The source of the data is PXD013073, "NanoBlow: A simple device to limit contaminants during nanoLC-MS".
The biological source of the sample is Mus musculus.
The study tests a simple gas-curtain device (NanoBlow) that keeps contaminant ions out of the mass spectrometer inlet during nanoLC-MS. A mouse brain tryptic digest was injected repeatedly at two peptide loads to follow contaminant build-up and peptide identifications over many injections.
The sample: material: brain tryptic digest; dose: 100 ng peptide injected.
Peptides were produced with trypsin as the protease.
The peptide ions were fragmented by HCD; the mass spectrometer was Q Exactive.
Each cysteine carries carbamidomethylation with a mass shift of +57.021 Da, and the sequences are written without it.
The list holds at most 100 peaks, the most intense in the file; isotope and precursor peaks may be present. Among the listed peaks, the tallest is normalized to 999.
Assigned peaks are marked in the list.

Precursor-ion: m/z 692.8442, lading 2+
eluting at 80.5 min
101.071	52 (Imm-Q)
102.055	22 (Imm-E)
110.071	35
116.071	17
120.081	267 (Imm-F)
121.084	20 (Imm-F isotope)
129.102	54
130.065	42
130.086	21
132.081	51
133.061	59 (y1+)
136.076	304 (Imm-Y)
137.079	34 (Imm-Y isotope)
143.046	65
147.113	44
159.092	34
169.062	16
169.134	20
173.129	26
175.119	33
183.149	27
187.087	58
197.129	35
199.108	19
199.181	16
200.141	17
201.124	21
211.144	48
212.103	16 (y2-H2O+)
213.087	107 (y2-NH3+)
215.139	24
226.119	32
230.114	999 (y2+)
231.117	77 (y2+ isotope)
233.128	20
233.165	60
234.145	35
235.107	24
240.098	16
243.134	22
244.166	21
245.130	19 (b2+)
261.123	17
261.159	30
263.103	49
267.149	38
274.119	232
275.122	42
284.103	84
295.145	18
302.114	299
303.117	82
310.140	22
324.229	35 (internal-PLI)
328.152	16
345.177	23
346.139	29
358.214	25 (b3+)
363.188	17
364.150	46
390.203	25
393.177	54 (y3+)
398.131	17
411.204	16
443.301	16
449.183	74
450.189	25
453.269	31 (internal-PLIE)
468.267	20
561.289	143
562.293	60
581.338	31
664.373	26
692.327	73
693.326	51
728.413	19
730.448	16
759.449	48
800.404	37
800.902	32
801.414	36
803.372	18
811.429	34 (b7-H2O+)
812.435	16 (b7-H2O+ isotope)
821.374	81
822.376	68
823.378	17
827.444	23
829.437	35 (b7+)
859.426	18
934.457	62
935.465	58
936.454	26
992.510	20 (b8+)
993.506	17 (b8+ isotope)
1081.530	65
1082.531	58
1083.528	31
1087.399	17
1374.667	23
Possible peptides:
#1 FPLIEQTYYPN: 0.99
Modified residues: none
Molecular formula: C67H93N13O19
Error: +2.0 ppm
Share of listed intensity explained: 40%
Bond coverage: 6 of 10
Source protein: Synapsin-2 (Syn2, Q64332)
Protein's organism: Mus musculus
Peptide ends: one end was not made by the enzyme